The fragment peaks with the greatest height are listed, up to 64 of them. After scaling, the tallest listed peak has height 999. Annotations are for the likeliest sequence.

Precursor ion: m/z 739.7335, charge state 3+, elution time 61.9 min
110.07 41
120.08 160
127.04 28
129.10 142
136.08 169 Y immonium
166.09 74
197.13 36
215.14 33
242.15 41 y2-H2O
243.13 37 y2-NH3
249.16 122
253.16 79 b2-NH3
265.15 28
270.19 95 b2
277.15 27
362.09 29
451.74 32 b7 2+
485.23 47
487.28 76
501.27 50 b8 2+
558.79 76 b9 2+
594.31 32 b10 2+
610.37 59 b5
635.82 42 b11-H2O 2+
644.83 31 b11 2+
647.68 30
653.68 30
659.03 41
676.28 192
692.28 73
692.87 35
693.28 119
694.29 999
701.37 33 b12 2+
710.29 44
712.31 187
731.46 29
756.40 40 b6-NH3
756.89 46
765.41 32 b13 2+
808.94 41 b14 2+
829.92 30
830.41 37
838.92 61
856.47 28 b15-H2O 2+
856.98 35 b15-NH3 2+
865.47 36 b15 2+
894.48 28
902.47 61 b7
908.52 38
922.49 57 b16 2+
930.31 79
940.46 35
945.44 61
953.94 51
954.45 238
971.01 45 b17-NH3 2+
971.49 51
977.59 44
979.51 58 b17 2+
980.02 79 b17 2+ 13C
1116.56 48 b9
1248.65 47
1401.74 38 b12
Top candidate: LRPKDYEVDATLKSLNNQI (0.99)
Modifications: none | Calculated mass: 2216.1801 Da | Precursor mass error: -0.6 ppm | Share of listed intensity explained: 28% | Backbone bonds with an ion: 13 of 18 | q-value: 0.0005 | Protein match: Collagen alpha-2(I) chain (COL1A2, P08123) | Protein's organism: Homo sapiens | Observed mass: 2216.179 Da | Residues whose order the peaks leave open: L1-R2, P3-D5, Y6-E7, Q18-I19

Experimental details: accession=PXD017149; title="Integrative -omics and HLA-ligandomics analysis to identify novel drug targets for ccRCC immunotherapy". The sample was prepared from Homo sapiens. The sample: material: tumor tissue; clinical group: clear cell renal cell carcinoma; extract: HLA class II peptides (Tü39 and L243 immunoprecipitation). Keep in mind that nobody digested this sample with a protease before measuring it. Recorded with HCD fragmentation (instrument: LTQ Orbitrap).